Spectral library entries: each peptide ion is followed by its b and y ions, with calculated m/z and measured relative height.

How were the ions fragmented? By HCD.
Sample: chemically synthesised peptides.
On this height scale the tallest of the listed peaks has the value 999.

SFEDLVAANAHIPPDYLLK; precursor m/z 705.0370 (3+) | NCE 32
147.11 110 y1+
235.11 440 b2+
260.20 130 y2+
364.15 60 b3+
373.28 40 y3+
423.24 10 y7++
479.18 120 b4+
536.34 100 y4+
548.31 20 y9++
592.26 40 b5+
640.85 20 y11++
651.37 10 y5+
676.37 50 y12++
691.33 10 b6+
711.89 170 y13++
748.42 50 y6+
761.42 160 y14++
817.97 70 y15++
845.48 999 y7+
875.48 100 y16++
940.00 110 y17++
958.56 130 y8+
1095.62 80 y9+
1166.66 30 y10+
1280.70 20 y11+
1351.74 20 y12+
1422.77 30 y13+

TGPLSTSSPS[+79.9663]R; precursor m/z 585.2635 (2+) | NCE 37
159.08 230 b2+
175.12 300 y1+
256.13 999 b3+
369.21 110 b4+
439.17 50 y3+
456.25 60 b5+
613.23 100 y5+
714.28 160 y6+
801.31 320 y7+

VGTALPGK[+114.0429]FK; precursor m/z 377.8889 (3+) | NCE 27
147.11 30 y1+
157.10 60 b2+
258.14 90 b3+
294.18 100 y2+
329.18 150 b4+
345.70 679 y5++
402.24 30 y6++
442.27 60 b5+
536.32 140 y3+
593.34 410 y4+
690.39 999 y5+
803.48 40 y6+
874.51 20 y7+

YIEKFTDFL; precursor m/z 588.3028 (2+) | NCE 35
132.10 999 y1+
277.15 649 b2+
279.17 579 y2+
341.18 30 b5++
394.20 40 y3+
406.20 270 b3+
449.22 90 b7++
495.24 60 y4+
534.29 150 b4+
642.31 110 y5+
681.36 370 b5+
770.41 290 y6+
782.41 170 b6+
897.44 969 b7+
899.45 899 y7+
1012.53 150 y8+
1044.50 170 b8+

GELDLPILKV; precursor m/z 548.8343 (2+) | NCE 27
118.09 40 y1+
187.07 659 b2+
246.18 400 y2+
285.20 20 y5++
300.16 180 b3+
341.75 40 y6++
359.27 160 y3+
415.18 240 b4+
455.80 190 y8++
472.35 30 y4+
528.27 230 b5+
569.40 999 y5+
625.32 20 b6+
682.49 360 y6+
738.40 100 b7+
797.51 749 y7+
851.49 140 b8+
910.60 669 y8+

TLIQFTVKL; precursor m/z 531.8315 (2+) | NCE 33
132.10 400 y1+
215.14 999 b2+
260.20 400 y2+
359.27 140 y3+
460.31 150 y4+
607.38 380 y5+
735.44 689 y6+
803.47 140 b7+
848.52 839 y7+